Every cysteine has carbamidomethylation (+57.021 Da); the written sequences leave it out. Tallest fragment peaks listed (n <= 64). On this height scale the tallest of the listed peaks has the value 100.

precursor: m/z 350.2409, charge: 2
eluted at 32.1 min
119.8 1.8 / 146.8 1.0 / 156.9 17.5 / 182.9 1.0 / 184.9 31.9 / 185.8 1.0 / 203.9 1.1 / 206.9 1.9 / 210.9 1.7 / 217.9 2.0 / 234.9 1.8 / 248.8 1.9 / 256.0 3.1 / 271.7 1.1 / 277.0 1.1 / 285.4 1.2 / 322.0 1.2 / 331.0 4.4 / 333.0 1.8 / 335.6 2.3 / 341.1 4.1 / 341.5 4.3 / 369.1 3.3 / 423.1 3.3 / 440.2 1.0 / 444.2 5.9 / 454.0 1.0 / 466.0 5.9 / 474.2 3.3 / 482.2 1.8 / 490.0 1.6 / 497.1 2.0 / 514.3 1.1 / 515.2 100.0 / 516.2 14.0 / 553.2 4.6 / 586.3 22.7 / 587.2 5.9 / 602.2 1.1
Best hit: ALALLAK
Estimated probability: 35%
Next best: LAALIAK - 30%
Observed mass: 698.467 Da
Fragment matches under the best match: a2 (156.9), b2 (184.9), b3 (256.0), y3 (331.0), b4 (369.1), y4 (444.2), y5 (515.2), y5 isotope (516.2), b6 (553.2)

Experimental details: The sample material stems from Rhizobium cf. leguminosarum. Recorded for this sample: material: whole cell lysate; treatment: sulfoquinovose. Proteolysis was carried out with trypsin. Setup: LTQ Orbitrap Elite, CID. Low-resolution MS/MS; allow 0.5 m/z on fragment masses.